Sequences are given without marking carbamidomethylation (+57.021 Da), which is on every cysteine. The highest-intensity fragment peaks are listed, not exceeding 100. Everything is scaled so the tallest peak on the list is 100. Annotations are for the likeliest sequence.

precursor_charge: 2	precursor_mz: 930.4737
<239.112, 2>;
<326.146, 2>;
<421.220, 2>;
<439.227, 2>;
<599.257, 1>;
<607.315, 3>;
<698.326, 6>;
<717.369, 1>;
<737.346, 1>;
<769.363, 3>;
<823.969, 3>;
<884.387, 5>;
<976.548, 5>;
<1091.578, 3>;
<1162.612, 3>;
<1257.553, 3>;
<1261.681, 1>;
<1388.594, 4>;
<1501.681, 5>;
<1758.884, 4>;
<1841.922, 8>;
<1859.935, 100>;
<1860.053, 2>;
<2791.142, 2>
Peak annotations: 976.548: y8; 1091.578: y9 +D; 1162.612: y10 +A; 1261.681: y11 +V; 1758.884: y15; 239.112: b2 +TH; 326.146: b3 +S; 439.227: b4 +I; 599.257: b5 +C; 698.326: b6 +V; 769.363: b7 +A; 884.387: b8 +D; 1257.553: b11 +PFE; 1388.594: b12 +M; 1501.681: b13 +I; 421.220: b4-H2O; 1859.935: prec
Possible peptides:
1) THSICVADPFEMIVLK: 99%
Molecular formula: C83H134N20O24S2 | Monoisotopic mass: 1858.9321 Da | Precursor mass error: +0.4 ppm | Intensity explained: 88% | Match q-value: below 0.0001 | Order not fixed by the main ion series: P9-E11, V14-K16

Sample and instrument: Digestion was done with trypsin. Acquired on timsTOF Pro.